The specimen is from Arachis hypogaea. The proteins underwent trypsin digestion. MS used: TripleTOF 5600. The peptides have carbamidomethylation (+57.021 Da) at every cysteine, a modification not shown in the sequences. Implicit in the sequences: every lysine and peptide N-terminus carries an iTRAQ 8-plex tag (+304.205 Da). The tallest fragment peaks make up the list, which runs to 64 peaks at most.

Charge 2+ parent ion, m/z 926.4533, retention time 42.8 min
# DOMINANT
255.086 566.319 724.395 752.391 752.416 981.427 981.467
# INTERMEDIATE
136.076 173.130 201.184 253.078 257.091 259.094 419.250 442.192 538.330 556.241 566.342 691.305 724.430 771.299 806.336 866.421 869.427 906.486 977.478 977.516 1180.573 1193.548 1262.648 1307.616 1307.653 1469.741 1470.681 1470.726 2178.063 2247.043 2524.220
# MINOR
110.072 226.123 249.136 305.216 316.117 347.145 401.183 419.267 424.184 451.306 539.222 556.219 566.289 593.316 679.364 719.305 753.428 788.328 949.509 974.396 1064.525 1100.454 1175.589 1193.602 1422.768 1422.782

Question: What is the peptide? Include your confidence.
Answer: NFWPGASENYSIY
Confidence: firm
Lower-ranked matches: none close

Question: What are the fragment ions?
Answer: 752.416 b3+, 566.319 b2+, 724.395 a3+, 419.250 b1+, 136.076 Imm-Y, 977.516 b6+, 1470.681 b10+, 1307.616 b9+, 538.330 a2+, 442.192 internal PGASE, 906.486 b5+, 1193.602 b8+, 1175.589 b8-H2O+

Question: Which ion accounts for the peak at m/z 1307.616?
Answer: The peak at m/z 1307.616 is assigned to b9+, which represents the first 9 residues (NFWPGASEN), charge 1+.

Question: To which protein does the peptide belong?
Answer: AIG1-type G domain-containing protein (Ahy_B03g063372, A0A444ZX02), residues 1207 to 1219; it is shared, with other genes numbering 1.